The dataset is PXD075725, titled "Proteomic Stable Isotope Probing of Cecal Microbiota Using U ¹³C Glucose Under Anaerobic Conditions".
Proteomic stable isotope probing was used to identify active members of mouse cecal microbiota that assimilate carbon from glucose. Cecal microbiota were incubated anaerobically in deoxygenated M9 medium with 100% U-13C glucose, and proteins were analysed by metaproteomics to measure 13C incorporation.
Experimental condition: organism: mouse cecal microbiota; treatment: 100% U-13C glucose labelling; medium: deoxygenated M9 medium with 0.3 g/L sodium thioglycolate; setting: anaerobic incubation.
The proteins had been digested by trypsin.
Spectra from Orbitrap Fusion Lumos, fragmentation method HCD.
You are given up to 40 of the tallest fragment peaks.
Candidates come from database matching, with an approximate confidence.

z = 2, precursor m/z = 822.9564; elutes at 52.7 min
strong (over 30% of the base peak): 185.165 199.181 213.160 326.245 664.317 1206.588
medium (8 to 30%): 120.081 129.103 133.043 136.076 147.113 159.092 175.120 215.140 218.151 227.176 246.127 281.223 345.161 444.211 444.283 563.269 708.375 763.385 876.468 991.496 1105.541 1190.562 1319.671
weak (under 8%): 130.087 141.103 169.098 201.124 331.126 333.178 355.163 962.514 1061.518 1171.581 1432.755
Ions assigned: y1-18 (129.10), y1-17 (130.09), y1 (147.11), a2 (185.17), internal LI-28 (199.18), y2-17 (201.12), b2 (213.16), internal IT (215.14), y2 (218.15), internal LI (227.18), b3 (326.25), internal TND (331.13), y3 (333.18), y4-18 (444.21), y5 (563.27), y6 (664.32), y13-17(2+) (708.38), y7 (763.39), y8 (876.47), y9 (991.50), y10 (1105.54), y11 (1206.59), y12 (1319.67), y13 (1432.76)
Interpretation: VLIITNDIVTTEDAK
Probability correct: 0.99
PTMs: none; Formula: C72H125N17O26; Share of listed intensity explained: 78%; Backbone bonds with an ion: 12 of 14; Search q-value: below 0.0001; Measured neutral mass: 1643.898 Da; Order not fixed by the main ion series: V1-L2, T11-E12